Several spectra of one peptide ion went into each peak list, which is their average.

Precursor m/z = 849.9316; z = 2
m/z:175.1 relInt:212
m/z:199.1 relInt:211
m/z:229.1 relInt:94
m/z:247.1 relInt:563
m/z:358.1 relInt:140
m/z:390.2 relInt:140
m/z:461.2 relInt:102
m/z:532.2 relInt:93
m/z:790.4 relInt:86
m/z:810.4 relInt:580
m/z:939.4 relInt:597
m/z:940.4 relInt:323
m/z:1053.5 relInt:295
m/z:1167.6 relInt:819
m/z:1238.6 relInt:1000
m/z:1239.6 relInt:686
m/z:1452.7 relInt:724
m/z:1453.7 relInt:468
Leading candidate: FVDVADLEFLMFPR
Assignment confidence: good
Could also be: -
Formula: C81H119N17O21S | Order not fixed by the main ion series: F1-V2, D3-V4, D6-L7, F9-P13
Peak labels:
175.1  y1
229.1  b2-H2O
247.1  b2
461.2  b4
532.2  b5
810.4  y6
939.4  y7
940.4  y7 isotope
1167.6  y9
1238.6  y10
1239.6  y10 isotope
1452.7  y12
1453.7  y12 isotope

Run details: organism=Zea mays. Fragmentation | HCD. Fragment tolerance: 0.5 m/z.